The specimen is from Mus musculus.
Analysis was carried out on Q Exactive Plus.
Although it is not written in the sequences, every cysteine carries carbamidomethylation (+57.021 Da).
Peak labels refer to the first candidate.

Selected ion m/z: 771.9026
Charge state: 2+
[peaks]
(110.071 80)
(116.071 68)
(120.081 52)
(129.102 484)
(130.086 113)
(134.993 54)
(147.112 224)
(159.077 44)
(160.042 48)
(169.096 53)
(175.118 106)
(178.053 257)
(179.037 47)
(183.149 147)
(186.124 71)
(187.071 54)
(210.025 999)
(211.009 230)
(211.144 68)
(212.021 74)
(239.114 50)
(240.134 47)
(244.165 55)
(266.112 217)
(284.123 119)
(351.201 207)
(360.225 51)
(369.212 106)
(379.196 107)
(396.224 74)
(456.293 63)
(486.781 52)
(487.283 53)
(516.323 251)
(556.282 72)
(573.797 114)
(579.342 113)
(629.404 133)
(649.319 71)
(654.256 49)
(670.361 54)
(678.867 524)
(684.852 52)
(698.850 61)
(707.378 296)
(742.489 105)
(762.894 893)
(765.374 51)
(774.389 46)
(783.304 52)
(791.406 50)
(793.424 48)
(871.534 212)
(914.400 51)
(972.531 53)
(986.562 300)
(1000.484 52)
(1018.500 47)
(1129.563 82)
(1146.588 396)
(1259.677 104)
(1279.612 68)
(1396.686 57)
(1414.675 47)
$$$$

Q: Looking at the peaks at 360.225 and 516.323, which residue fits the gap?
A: The gap comes to 156.098. The residue that fits is arginine (R), residue mass 156.101.

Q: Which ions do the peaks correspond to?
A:
  147.112 y1 +K
  360.225 y3 +NV
  516.323 y4 +R
  629.404 y5 +I
  742.489 y6 +L
  871.534 y7 +E
  986.562 y8 +D
  1146.588 y9 +C
  573.797 y9++
  1259.677 y10 +L
  678.867 y11++ +P
  707.378 y12++ +G
  187.071 b2 +EG
  284.123 b3 +P
  914.400 b8
  649.319 b11++ +IRN
  1396.686 b12 +V
  698.850 b12++
  129.102 y1-H2O
  130.086 y1-NH3
  1129.563 y9-NH3
  670.361 y11-NH3++
  266.112 b3-H2O
  379.196 b4-H2O
  654.256 b6-H2O
  783.304 b7-H2O
  1279.612 b11-H2O
  159.077 a2
  762.894 prec-H2O++
  183.149 int PL-CO
  211.144 int PL

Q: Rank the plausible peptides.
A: EGPLCDELIRNVK
Chance of being right: 99%

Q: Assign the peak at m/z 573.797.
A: Ion: y9++. m/z: 573.797. Corresponds to the last 9 residues (CDELIRNVK), charge 2+.